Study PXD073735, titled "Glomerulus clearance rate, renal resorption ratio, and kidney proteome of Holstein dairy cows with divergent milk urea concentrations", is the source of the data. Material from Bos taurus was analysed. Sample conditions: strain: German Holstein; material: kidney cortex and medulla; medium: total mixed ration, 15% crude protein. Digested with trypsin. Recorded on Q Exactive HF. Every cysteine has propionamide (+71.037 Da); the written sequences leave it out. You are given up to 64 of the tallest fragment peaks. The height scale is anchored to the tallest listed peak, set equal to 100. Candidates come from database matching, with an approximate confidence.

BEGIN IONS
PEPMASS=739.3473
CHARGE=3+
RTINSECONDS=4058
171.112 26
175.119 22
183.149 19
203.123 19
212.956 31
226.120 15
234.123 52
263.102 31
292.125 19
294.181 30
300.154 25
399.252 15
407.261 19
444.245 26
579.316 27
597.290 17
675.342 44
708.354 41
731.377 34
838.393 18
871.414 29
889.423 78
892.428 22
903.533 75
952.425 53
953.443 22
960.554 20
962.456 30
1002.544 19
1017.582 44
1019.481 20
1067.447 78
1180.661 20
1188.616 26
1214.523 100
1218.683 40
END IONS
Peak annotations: y10 (1214.523), y9 (1067.447), b9 (889.423), y8 (952.425), y6 (708.354), y2 (294.181), b9-H2O (871.414), y5 (579.316), b4 (444.245), y3 (407.261)
Best candidate: TDKVESTAGIFDDEEGDLFK [fairly confident, 90%]
Elemental formula: C96H146N22O38; Monoisotopic mass: 2215.0168 Da; Explained intensity: 40%; Backbone bonds with an ion: 9 of 19; Source protein: WASH complex subunit 2A (WASHC2A, F1MTG3); Position in protein: 471-490; Organism: Bos taurus; Residues the ladder does not order: T1-V4, E5-G9, D13-E14, G16-D17, F19-K20